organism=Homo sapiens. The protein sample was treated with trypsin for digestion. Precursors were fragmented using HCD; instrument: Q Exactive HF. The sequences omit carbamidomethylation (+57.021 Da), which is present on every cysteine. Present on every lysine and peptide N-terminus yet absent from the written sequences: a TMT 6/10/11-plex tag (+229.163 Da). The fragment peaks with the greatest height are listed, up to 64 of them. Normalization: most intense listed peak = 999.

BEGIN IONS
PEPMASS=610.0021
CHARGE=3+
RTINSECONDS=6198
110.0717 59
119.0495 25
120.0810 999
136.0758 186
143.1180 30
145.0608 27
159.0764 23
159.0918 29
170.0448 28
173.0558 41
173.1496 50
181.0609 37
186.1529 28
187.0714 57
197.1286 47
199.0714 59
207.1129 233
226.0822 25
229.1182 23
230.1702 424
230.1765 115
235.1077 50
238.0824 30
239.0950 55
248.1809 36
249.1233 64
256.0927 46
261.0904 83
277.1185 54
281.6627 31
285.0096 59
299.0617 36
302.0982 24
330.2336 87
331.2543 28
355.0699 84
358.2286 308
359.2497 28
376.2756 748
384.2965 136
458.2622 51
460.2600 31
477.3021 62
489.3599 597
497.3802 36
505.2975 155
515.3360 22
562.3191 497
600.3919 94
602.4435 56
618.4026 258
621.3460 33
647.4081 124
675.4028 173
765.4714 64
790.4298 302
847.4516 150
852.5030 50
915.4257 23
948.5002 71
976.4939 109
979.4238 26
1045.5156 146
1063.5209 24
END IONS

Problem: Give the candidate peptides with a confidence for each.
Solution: QFGIDGESFELK (confident)

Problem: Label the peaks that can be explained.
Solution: F immonium at 120.08, y1 at 376.28, y2 at 489.36, b3 at 562.32, whole tag at 230.17, b1 at 358.23, b5 at 790.43, y3 at 618.40, int. SF-CO at 207.11, b4 at 675.40, b2 at 505.30, b6 at 847.45, b8-H2O at 1045.52, a4 at 647.41, b7 at 976.49, y3-H2O at 600.39, a1 at 330.23, a7 at 948.50, y4 at 765.47, int. FE-CO at 249.12, a2 at 477.30, int. GE at 187.07, int. FE at 277.12, y5 at 852.50, int. SF at 235.11, int. DG at 173.06, y1-NH3 at 359.25, int. DG-CO at 145.06, b8 at 1063.52, int. DGE at 302.10, int. GE-CO at 159.08, int. ID at 229.12

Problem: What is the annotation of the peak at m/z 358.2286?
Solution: The peak at m/z 358.2286 is b1: the first residue (Q), charge 1+.

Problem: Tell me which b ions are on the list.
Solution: b1, b2, b3, b4, b5, b6, b7 and b8.